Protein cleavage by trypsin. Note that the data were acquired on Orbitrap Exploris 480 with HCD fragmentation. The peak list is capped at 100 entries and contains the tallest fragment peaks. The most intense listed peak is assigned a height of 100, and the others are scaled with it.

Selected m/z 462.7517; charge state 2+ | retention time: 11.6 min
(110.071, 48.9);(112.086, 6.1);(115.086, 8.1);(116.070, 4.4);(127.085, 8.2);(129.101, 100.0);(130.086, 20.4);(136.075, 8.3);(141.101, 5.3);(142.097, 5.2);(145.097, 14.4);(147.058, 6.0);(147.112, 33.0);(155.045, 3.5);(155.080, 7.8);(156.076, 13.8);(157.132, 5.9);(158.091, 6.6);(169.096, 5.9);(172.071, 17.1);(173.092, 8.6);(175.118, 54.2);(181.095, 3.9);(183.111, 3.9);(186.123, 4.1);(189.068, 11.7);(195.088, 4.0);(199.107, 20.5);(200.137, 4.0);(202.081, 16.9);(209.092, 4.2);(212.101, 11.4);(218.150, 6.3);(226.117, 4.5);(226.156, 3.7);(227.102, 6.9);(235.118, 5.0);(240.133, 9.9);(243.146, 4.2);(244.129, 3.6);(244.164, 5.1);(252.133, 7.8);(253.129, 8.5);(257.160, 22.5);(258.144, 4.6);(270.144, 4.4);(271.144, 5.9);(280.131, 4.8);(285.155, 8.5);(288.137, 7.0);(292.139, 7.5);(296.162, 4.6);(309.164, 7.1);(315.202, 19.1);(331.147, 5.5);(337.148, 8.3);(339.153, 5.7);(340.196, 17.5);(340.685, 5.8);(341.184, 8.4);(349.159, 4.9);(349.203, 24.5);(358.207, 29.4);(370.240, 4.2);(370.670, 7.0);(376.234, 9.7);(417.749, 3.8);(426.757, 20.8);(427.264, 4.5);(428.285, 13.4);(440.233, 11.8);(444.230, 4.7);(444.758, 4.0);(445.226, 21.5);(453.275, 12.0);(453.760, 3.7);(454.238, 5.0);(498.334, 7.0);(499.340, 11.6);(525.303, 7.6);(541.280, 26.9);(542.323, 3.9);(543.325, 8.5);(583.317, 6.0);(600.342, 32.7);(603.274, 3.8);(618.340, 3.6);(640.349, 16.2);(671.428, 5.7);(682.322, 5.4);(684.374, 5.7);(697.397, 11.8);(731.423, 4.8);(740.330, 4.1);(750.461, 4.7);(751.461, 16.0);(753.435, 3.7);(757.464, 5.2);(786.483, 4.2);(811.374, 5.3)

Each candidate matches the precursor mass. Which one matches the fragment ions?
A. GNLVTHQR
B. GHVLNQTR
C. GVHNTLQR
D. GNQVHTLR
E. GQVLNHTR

GNLVTHQR (A). Matching b and y ions: 8 for A, 2 for B, 1 for C, 3 for D and 3 for E.

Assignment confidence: 90%
Marked peaks:
ion	m/z
H immonium	110.071
R-NH3 immonium	112.086
b2-NH3	155.045
y1-NH3	158.091
b2	172.071
y1	175.118
a3	257.160
y4^2	271.144
b3	285.155
y3	440.233
p-NH3^2	454.238
y4	541.280
y5	640.349
y6	753.435